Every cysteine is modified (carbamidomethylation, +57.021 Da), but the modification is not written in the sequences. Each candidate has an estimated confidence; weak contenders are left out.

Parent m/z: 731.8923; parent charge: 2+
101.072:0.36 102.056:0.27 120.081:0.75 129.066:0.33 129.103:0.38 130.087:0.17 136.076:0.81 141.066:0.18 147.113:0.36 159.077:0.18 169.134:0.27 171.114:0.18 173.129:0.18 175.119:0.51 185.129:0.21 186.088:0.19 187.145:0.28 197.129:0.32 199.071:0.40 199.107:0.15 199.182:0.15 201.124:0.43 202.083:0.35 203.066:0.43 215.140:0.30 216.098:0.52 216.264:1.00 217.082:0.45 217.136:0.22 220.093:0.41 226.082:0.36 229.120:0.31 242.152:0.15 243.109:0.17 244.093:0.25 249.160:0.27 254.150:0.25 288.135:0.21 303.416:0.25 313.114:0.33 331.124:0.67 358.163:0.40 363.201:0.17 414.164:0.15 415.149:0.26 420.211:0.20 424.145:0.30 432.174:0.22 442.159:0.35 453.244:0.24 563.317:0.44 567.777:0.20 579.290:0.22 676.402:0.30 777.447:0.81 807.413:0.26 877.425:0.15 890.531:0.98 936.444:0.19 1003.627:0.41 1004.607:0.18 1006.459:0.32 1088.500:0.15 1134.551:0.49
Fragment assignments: 102.056 a1, 175.119 y1, 216.098 a2, 226.082 b2-H2O, 244.093 b2, 313.114 b3-H2O, 331.124 b3, 363.201 y3, 442.159 b4-H2O, 563.317 y5, 676.402 y6, 777.447 y7, 890.531 y8, 1003.627 y9
Match: ENSEILTITVTSR [99%]
Mods: none
Formula: C61H107N17O24
Monoisotopic mass: 1461.7675 Da
Error: +1.7 ppm
Intensity explained: 30%
Cleavages seen: 9 of 12
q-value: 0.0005
Neutral mass: 1461.770 Da
Order not shown by the fragments: E1-N2, T9-V10, T11-S12

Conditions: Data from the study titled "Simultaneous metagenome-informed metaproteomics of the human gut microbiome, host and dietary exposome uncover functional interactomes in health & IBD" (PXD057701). The study's record names Homo sapiens and Mus musculus. The proteins underwent trypsin digestion. The experiment used HCD for fragmentation.